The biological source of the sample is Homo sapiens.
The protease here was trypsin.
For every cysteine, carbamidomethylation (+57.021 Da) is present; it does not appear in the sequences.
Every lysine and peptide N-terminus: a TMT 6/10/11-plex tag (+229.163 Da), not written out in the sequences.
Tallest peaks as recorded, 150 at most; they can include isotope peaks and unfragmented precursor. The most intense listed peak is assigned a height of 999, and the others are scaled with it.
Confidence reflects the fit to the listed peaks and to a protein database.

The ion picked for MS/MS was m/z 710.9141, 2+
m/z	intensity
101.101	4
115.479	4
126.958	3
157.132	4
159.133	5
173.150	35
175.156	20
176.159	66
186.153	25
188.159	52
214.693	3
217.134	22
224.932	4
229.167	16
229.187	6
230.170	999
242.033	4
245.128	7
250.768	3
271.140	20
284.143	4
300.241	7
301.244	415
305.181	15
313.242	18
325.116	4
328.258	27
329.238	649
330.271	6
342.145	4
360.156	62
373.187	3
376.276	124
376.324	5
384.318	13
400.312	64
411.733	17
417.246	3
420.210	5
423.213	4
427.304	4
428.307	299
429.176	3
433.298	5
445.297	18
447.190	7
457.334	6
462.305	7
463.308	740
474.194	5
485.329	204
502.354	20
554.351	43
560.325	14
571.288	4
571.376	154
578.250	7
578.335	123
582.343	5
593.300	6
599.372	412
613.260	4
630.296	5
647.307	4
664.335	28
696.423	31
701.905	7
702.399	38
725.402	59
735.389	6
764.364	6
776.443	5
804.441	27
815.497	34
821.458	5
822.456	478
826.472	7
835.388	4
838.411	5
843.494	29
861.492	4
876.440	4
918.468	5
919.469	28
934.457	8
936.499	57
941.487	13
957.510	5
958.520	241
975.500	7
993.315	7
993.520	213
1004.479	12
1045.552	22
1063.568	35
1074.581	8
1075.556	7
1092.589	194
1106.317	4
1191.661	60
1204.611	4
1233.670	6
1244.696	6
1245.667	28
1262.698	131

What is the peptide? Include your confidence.
VVGNPFDSK - near certain, 99%

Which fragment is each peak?
376.28	y1
463.31	y2
578.34	y3
725.40	y4
822.46	y5
411.73	y5^2
936.50	y6
993.52	y7
1092.59	y8
329.24	b1
428.31	b2
485.33	b3
599.37	b4
696.42	b5
843.49	b6
958.52	b7
1045.55	b8
445.30	y2-H2O
560.33	y3-H2O
804.44	y5-H2O
919.47	y6-NH3
1074.58	y8-H2O
1075.56	y8-NH3
582.34	b4-NH3
826.47	b6-NH3
941.49	b7-NH3
301.24	a1
400.31	a2
457.33	a3
571.38	a4
815.50	a6
701.91	p-H2O^2
702.40	p-NH3^2
217.13	int(PF-CO)
245.13	int(PF)
271.14	int(VGN)
360.16	int(PFD)
447.19	int(PFDS)
230.17	cleaved tag

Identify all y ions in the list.
y1, y2, y3, y4, y5, y6, y7 and y8.

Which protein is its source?
Aldehyde dehydrogenase, mitochondrial (ALDH2, P05091), residues 347 to 355.